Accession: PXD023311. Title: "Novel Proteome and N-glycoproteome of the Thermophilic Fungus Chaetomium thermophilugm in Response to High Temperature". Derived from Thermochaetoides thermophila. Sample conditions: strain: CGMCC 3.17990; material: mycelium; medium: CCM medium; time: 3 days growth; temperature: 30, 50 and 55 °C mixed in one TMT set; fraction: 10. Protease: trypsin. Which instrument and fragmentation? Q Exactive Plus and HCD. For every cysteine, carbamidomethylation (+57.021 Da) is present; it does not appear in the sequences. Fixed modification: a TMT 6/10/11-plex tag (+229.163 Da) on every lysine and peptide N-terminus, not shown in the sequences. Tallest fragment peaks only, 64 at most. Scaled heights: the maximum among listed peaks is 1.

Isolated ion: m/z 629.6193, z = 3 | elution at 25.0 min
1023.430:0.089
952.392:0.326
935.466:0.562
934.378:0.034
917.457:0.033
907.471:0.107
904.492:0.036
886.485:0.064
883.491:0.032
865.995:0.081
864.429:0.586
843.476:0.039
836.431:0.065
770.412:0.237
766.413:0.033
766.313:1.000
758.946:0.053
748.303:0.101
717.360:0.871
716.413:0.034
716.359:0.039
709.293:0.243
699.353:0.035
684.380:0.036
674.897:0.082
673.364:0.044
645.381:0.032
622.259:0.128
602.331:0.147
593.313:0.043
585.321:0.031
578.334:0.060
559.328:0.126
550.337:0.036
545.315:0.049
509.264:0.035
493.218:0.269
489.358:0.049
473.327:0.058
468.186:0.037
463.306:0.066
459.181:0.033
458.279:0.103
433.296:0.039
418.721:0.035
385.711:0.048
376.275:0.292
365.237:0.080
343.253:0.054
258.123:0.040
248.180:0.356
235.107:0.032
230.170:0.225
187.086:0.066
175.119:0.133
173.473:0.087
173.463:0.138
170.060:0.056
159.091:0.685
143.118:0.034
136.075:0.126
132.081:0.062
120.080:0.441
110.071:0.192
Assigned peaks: 120.080 (F immonium); 159.091 (W immonium); 175.119 (y1); 230.170 (whole tag); 258.123 (internal AW); 343.253 (b1); 458.279 (b2); 468.186 (y8-NH3++); 493.218 (y4); 545.315 (b3); 602.331 (b4); 622.259 (y5); 699.353 (b5-H2O); 709.293 (y6); 717.360 (b5); 748.303 (y7-H2O); 766.313 (y7); 836.431 (a6); 864.429 (b6); 907.471 (a7); 917.457 (b7-H2O); 934.378 (y8-H2O); 935.466 (b7); 952.392 (y8); 1023.430 (y9)
Candidate sequences:
1) LDSGN(+0.98)FAWGSEGCTR (99%)
Mods: deamidation on N5
Molecular formula: C77[13C]4H120N21[15N]O28S
Monoisotopic mass: 1885.8468 Da
Error: -5.7 ppm
Bond coverage: 12 of 14
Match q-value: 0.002
From protein: 40S ribosomal protein S8 (CTHT_0005360, G0RY45)